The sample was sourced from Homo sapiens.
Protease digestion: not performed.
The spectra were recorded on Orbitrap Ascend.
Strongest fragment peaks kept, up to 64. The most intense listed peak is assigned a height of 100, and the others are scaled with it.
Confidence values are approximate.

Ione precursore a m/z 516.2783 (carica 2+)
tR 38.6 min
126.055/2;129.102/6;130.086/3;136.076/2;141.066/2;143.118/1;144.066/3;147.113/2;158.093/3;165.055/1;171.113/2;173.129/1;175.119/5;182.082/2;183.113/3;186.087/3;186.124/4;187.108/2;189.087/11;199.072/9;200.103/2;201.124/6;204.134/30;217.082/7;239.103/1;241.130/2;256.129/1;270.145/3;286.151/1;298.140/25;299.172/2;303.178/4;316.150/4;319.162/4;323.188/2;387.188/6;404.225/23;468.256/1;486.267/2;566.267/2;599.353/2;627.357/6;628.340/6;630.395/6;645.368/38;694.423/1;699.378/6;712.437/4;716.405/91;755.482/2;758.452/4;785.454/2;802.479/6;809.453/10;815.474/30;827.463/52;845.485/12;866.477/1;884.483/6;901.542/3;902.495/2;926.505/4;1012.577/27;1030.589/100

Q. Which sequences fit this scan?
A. {"DTVAQITQR": "very strong, 99%"}

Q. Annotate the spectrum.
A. internal-VA-28 (143.118); y_1-17 (158.093); internal-VA (171.113); internal-TV-28 (173.129); y_1 (175.119); internal-TV-18 (183.113); a_2 (189.087); b_2-18 (199.072); internal-AQ (200.103); internal-TV (201.124); b_2 (217.082); y_2-17 (286.151); b_3-18 (298.140); internal-VAQ (299.172); y_2 (303.178); b_3 (316.150); y_5^2 (323.188); b_4 (387.188); y_3 (404.225); y_5-18 (627.357); y_5 (645.368); y_6-17 (699.378); y_6 (716.405); y_7 (815.474)
Likely interfering peptide: EVTRILDGK/2 at m/z 515.80, with y_1 (147.113); y_2 (204.134); y_3 (319.162); b_4 (486.267); b_5 (599.353); b_6 (712.437); y_7 (802.479); b_7 (827.463); b_8 (884.483); y_8 (901.542)